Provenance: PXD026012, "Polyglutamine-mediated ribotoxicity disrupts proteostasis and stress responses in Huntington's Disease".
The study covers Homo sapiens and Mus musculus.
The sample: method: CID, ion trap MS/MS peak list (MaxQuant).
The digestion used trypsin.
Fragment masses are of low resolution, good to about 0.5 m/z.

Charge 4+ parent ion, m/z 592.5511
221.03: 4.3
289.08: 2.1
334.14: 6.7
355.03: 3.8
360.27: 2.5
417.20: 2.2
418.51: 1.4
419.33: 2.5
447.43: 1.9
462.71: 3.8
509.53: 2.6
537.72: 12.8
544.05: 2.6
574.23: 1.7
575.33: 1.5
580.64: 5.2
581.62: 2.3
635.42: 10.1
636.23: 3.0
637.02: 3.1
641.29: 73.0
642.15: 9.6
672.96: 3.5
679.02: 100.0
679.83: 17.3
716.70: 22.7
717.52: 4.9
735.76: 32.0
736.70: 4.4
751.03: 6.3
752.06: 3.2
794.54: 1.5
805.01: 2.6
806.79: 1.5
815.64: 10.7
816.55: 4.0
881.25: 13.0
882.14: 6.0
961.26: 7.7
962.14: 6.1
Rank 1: YGIIC(+57.02)MEDLIHEIYTVGK(+57.02)R, probability 0.45 or YGIIC(+57.02)MEDLIHE(+57.02)IYTVGKR, probability 0.15 or YGIIC(+57.02)MEDLIH(+57.02)EIYTVGKR, probability 0.10 or none of these, probability 0.30
Too few site-determining ions to place the modification firmly.
Fragment ions, assuming the first:
- b(2), 221.03
- b(3), 334.14
- y(2), 360.27
- y(3), 417.20
- y(9)^2, 580.64
- y(15)-H2O^3 or y(15)-NH3^3, 635.42
- y(10)^2, 637.02
- y(15)^3, 641.29
- y(16)^3, 679.02
- y(17)^3, 716.70
- y(18)^3, 735.76
- y(12)^2, 751.03
- y(13)^2, 815.64
- y(14)^2, 881.25
- y(15)^2, 961.26